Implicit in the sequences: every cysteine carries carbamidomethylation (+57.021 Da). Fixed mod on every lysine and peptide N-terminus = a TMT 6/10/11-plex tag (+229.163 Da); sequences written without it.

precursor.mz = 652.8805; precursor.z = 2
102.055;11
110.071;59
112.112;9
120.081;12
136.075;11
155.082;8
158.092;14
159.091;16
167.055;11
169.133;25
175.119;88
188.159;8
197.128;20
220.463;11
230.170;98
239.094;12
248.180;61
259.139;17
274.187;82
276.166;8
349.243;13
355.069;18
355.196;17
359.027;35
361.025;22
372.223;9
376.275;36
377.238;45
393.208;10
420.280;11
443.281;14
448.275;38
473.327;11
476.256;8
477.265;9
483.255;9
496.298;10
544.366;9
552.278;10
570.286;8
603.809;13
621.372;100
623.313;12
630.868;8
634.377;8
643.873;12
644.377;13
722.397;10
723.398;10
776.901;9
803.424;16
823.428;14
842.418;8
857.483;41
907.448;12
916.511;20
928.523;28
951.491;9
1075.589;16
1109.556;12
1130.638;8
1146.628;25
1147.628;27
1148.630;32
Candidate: FAPNSGLITR (prob. 99%)
PTMs: only the fixed ones; Molecular formula: C56[13C]4H98N15[15N]O16; Theoretical neutral mass: 1303.7451 Da; Mass error: +1.0 ppm; Explained intensity: 35%; Bond coverage: 6 of 9; Measured neutral mass: 1303.746 Da; Cleavage: one end was not made by the enzyme
Identified fragments: 175.12 [y1+], 276.17 [y2+], 857.48 [y8+], 928.52 [y9+], 377.24 [b1+], 448.28 [b2+], 803.42 [b6+], 916.51 [b7+], 1130.64 [b9+], 158.09 [y1-NH3+], 259.14 [y2-NH3+], 372.22 [y3-NH3+], 349.24 [a1+], 420.28 [a2+], 643.87 [precursor-H2O++], 120.08 [immonium F], 230.17 [cleaved tag], 644.38 [precursor-H2O++ M+1]

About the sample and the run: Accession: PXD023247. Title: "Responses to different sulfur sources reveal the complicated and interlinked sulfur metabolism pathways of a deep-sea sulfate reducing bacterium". The biological source of the sample is Oceanidesulfovibrio marinus. The sample: run type: fraction series; strain: CS1; material: cells. Proteolysis was carried out with trypsin. Which instrument and fragmentation? Q Exactive Plus and HCD.